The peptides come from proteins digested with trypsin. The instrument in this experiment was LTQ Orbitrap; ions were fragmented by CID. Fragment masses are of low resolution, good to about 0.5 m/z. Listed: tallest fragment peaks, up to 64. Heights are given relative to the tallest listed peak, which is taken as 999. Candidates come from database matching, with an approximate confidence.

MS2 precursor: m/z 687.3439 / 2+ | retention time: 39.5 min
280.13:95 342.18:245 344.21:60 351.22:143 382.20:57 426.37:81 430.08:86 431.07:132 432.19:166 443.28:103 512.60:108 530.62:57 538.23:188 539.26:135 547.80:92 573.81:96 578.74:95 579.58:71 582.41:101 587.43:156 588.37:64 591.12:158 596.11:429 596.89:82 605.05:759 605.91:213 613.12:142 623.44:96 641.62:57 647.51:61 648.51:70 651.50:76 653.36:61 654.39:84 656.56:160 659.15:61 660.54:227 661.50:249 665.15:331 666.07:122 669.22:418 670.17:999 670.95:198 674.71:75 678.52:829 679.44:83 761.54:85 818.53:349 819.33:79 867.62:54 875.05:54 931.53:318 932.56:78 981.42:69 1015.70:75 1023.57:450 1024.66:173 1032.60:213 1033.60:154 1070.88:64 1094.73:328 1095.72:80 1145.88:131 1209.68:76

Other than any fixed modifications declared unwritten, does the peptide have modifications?
No reportable modification.

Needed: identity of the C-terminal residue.
Phenylalanine [F].

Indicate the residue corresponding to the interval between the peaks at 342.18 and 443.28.
The residue matching the gap of 101.10 is threonine (T), residue mass 101.05.

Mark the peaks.
- 280.13: y2 +NF
- 351.22: y3 +A
- 660.54: y6 +HAT
- 761.54: y7 +T
- 818.53: y8 +G
- 931.53: y9 +L
- 1032.60: y10 +T
- 1145.88: y11 +L
- 342.18: b3 +NNL
- 443.28: b4 +T
- 1023.57: b10
- 1094.73: b11 +A
- 605.05: b12²⁺ +N
- 1015.70: y10-NH3
- 538.23: b5-H2O
- 426.37: b4-NH3 or b8²⁺
- 678.52: precursor-H2O²⁺
- 819.33: y8 M+1
- 932.56: y9 M+1
- 1024.66: b10 M+1
- 1033.60: y10 M+1
- 1095.72: b11 M+1

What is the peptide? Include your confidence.
NNLTLGTHATANF
Confidence: 99%